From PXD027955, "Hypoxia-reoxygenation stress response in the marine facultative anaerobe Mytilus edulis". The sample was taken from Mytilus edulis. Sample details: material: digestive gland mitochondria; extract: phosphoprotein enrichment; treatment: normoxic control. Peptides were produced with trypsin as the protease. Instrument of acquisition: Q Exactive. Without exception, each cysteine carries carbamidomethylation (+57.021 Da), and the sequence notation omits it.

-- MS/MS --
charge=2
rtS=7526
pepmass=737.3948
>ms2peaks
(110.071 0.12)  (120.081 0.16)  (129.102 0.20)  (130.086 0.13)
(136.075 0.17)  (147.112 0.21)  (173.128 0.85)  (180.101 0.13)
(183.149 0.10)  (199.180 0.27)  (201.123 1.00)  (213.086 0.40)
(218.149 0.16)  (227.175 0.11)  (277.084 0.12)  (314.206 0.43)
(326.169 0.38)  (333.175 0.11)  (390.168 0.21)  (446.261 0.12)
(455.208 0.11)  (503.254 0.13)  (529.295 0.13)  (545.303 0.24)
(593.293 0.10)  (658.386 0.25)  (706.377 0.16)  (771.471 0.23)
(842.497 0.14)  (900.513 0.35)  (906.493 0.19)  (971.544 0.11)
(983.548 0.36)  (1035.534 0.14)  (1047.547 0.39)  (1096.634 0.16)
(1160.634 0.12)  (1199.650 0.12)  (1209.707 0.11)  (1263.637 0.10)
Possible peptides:
  LPDLETVIM[Oxidation]IGEK (confidence 99%)
PTMs: oxidation on M9 | Mass error: -3.1 ppm | Intensity explained: 26% | Cleavages seen: 9 of 12 | Observed mass: 1472.775 Da
Fragment ions: y1-18 129.102, y1-17 130.086, y1 147.112, a2 183.149, b3 326.169, y3 333.175, y4 446.261, y5-64 529.295, y5 593.293, y6 706.377, y8-64 842.497, y8 906.493, y9 1035.534, y11-64 1199.650, y11 1263.637
Another precursor seems to contribute: TVLIM[Oxidation]ELINNVAK (2+), giving b2 201.123, y2 218.149, b3 314.206, y5 545.303, y6 658.386, y7 771.471, y8 900.513, y9 1047.547, y10 1160.634